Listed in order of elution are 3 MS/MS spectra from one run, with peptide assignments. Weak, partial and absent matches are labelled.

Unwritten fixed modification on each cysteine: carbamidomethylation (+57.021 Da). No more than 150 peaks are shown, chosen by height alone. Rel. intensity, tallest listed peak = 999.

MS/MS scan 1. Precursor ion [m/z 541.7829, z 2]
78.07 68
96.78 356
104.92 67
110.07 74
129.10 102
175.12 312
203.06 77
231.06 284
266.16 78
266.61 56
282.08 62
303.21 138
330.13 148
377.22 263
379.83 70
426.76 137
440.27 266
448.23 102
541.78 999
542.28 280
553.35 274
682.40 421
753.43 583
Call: DDVAELHKR (high, 99%)
Modified residues: none
Elemental formula: C45H75N15O16
Monoisotopic mass: 1081.5516 Da
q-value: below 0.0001
Source protein: 5-methyltetrahydropteroyltriglutamate--homocysteine methyltransferase (metE, P25665)
What each peak is: 175.12 (y1 +R), 303.21 (y2 +K), 440.27 (y3 +H), 553.35 (y4 +L), 682.40 (y5 +E), 753.43 (y6 +A), 377.22 (y6++), 426.76 (y7++ +V), 231.06 (b2 +DD), 330.13 (b3 +V), 203.06 (a2), 541.78 (prec++), 266.16 (HK internal), 110.07 (imm(H))

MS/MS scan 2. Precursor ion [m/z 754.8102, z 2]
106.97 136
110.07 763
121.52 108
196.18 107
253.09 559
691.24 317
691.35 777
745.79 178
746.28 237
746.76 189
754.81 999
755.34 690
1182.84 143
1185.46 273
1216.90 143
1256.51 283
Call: HDASDFETNTEDK (low, 60%)
What each peak is: 1256.51 (y11), 253.09 (b2 +HD), 745.79 (prec-H2O++), 754.81 (prec++), 110.07 (imm(H))

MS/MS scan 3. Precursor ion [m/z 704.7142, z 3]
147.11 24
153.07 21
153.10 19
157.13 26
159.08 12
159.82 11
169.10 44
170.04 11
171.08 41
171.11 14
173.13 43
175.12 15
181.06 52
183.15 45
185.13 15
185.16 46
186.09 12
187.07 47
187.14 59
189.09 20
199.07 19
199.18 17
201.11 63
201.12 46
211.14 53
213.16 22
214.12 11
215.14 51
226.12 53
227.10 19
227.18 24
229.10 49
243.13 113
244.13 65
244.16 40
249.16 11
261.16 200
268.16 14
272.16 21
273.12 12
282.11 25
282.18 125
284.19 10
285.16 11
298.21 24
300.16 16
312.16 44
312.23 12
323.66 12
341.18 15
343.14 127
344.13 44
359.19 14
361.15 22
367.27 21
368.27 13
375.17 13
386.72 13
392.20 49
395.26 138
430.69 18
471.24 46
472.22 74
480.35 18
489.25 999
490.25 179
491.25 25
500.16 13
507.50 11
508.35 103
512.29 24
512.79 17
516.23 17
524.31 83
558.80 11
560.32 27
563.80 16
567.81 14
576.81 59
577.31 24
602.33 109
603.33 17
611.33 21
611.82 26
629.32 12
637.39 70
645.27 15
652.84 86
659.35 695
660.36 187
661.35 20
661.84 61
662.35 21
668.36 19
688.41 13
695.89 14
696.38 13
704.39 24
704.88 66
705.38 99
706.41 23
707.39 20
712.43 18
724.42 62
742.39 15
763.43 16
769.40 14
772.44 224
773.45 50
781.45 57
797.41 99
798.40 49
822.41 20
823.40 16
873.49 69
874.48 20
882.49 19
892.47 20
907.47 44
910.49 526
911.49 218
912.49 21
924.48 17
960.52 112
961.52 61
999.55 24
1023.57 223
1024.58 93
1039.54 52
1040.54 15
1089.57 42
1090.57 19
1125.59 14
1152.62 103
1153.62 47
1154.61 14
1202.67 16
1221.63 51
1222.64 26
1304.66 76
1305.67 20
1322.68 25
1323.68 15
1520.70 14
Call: IPALIESGELESTIGLPMNK (high, 98%)
Modified residues: none
Elemental formula: C93H158N22O31S
Monoisotopic mass: 2111.1184 Da
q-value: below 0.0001
Source protein: Flavodoxin/ferredoxin--NADP reductase (fpr, P28861)
What each peak is: 147.11 (y1 +K), 261.16 (y2 +N), 392.20 (y3 +M), 489.25 (y4 +P), 602.33 (y5 +L), 659.35 (y6 +G), 772.44 (y7 +I), 386.72 (y7++), 873.49 (y8 +T), 960.52 (y9 +S), 1089.57 (y10 +E), 211.14 (b2 +IP), 282.18 (b3 +A), 395.26 (b4 +L), 508.35 (b5 +I), 637.39 (b6 +E), 724.42 (b7 +S), 781.45 (b8 +G), 910.49 (b9 +E), 1023.57 (b10 +L), 1152.62 (b11 +E), 244.13 (y2-NH3), 375.17 (y3-NH3), 471.24 (y4-H2O), 472.22 (y4-NH3), 907.47 (y17-NH3++), 706.41 (b7-H2O), 763.43 (b8-H2O), 892.47 (b9-H2O), 1221.63 (b12-H2O), 1322.68 (b13-H2O), 183.15 (a2), 367.27 (a4), 480.35 (a5), 882.49 (a9), 157.13 (AL-CO internal), 159.08 (GE-CO internal), 169.10 (PA internal), 171.08 (ST-H2O internal), 171.11 (IG internal), 185.13 (AL internal), 187.07 (GE internal), 187.14 (TI-CO internal), 189.09 (ST internal), 199.18 (LI-CO internal), 201.11 (PM-CO internal), 215.14 (TI internal), 227.18 (LI internal), 229.10 (PM internal), 243.13 (IE internal), 268.16 (GLP internal), 272.16 (TIG internal), 284.19 (IGL internal), 298.21 (ALI internal), 300.16 (GEL internal), 343.14 (PMN internal), 359.19 (STIG internal), 524.31 (PALIE internal), 490.25 (y4 isotope), 491.25 (y4 2nd isotope), 660.36 (y6 isotope), 773.45 (y7 isotope), 911.49 (b9 isotope), 912.49 (b9 2nd isotope), 961.52 (y9 isotope), 1024.58 (b10 isotope), 1090.57 (y10 isotope), 1153.62 (b11 isotope), 1222.64 (b12-H2O isotope), 1323.68 (b13-H2O isotope)

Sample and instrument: Species listed for the study: Escherichia coli and Bacillus subtilis subsp. subtilis 6051-HGW. Conditions of this sample: strain: K12; material: cells; medium: M9 minimal medium with glucose; treatment: glucose-2-13C labeling; dose: 0% 13C2 glucose (natural abundance). Cleavage enzyme: trypsin. MS instrument: Q Exactive Plus | fragmentation: HCD.